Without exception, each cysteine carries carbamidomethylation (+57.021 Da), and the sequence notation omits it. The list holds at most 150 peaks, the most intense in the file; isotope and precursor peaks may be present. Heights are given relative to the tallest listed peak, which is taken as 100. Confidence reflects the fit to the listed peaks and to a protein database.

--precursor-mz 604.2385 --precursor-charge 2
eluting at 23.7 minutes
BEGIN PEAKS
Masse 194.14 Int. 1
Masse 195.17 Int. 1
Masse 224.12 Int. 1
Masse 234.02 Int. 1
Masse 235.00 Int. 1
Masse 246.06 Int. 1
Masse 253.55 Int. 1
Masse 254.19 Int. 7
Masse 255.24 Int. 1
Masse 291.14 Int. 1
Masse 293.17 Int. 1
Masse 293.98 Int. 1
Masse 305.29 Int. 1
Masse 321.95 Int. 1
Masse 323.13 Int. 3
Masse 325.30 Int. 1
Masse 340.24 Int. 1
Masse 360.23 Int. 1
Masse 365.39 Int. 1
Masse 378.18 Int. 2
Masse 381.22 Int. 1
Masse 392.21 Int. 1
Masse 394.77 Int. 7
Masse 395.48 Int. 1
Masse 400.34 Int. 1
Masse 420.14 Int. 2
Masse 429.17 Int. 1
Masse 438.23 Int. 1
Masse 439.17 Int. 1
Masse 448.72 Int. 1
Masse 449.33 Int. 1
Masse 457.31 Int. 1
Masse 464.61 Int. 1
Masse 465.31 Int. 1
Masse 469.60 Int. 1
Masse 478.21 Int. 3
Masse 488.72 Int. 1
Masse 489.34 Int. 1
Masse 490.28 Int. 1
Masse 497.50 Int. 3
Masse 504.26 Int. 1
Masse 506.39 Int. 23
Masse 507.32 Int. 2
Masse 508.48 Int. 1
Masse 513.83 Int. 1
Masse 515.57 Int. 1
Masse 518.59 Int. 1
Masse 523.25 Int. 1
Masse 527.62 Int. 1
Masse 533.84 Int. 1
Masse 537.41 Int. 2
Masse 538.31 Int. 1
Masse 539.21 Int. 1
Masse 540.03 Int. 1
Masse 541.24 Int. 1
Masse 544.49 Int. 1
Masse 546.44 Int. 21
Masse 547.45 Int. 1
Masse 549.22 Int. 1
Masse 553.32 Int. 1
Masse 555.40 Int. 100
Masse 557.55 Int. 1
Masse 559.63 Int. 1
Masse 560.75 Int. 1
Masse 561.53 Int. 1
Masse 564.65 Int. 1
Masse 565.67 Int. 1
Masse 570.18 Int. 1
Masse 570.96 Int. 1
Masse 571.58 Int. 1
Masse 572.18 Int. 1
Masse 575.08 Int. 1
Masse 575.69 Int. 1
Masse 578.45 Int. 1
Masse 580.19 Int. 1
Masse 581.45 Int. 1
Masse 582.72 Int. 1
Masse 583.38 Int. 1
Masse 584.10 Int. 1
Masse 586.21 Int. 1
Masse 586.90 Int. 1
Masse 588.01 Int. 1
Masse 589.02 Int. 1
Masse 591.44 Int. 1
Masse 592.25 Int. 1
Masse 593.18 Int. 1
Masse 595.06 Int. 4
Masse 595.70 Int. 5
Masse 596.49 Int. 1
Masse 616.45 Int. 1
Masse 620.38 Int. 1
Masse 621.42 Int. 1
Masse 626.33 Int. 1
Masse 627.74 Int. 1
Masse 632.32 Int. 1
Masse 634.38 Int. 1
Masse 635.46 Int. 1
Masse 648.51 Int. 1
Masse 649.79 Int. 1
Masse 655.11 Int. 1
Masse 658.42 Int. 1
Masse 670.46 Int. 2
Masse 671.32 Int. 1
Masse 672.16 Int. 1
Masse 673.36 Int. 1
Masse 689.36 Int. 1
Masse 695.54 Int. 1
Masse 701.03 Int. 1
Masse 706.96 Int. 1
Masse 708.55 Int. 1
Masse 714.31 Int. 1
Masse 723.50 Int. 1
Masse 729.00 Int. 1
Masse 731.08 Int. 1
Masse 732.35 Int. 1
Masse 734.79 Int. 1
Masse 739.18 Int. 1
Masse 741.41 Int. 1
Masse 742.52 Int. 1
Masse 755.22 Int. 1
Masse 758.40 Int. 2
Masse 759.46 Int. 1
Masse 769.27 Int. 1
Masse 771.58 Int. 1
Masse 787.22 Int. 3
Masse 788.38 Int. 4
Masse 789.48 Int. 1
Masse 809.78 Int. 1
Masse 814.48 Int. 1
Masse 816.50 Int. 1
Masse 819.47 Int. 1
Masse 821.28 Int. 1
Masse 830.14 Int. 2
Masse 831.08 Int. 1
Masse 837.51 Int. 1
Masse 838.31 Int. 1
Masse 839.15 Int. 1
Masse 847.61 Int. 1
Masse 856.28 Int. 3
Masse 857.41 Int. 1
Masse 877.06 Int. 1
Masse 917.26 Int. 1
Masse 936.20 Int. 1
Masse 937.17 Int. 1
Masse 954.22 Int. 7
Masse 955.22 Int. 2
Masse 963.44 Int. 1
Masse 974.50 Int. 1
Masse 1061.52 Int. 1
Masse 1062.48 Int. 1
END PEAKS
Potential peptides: unidentified
Neutral mass: 1206.462 Da

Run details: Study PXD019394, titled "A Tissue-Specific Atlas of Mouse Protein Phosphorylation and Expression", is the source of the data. Material from Mus musculus was analysed. Conditions of this sample: run type: fraction series; material: testis; extract: phosphopeptides, SCX-IMAC enrichment; fraction: 6. The protease here was trypsin. Data were collected with CID fragmentation on LTQ Orbitrap. Fragments were measured at unit resolution, so match them within 0.5 m/z.